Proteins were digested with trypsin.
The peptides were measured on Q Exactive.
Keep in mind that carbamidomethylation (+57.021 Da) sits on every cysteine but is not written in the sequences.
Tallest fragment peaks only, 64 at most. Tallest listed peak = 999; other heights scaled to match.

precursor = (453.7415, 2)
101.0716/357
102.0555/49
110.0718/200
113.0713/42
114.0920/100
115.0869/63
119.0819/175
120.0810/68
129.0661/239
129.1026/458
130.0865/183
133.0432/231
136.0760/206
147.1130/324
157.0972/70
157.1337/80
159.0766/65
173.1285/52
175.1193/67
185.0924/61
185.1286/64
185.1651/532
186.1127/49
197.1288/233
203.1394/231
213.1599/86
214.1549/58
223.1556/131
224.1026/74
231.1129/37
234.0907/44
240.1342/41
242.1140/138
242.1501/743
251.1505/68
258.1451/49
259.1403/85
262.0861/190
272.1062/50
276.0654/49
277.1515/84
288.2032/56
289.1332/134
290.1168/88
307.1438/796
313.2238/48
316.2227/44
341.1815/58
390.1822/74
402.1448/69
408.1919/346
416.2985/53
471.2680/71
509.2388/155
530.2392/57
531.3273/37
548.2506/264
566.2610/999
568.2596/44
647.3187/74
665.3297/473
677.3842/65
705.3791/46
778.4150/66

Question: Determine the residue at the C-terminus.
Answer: That is lysine (K).

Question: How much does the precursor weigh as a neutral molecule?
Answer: 905.468 Da, where the mass equals 2 times (m/z − 1.00728).

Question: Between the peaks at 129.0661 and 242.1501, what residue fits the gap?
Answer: The interval measures 113.0840 and matches leucine or isoleucine (L/I), residue mass 113.0841.

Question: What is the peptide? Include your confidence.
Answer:
- GALVGTTCK | 99%

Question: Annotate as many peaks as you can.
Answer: y1 (147.1130); y2 (307.1438); y3 (408.1919); y4 (509.2388); y5 (566.2610); y6 (665.3297); y7 (778.4150); b2 (129.0661); b3 (242.1501); y1-H2O (129.1026); y1-NH3 (130.0865); y2-H2O (289.1332); y2-NH3 (290.1168); y3-H2O (390.1822); y5-H2O (548.2506); y6-H2O (647.3187); a2 (101.0716); a3 (214.1549); int VG (157.0972); int AL-CO (157.1337); int GT (159.0766); int AL (185.1286); int LV-CO (185.1651); int LV (213.1599); int TC-CO (234.0907); int VGT-H2O (240.1342); int VGT (258.1451); int TC (262.0861); imm(C(cam)) (133.0432)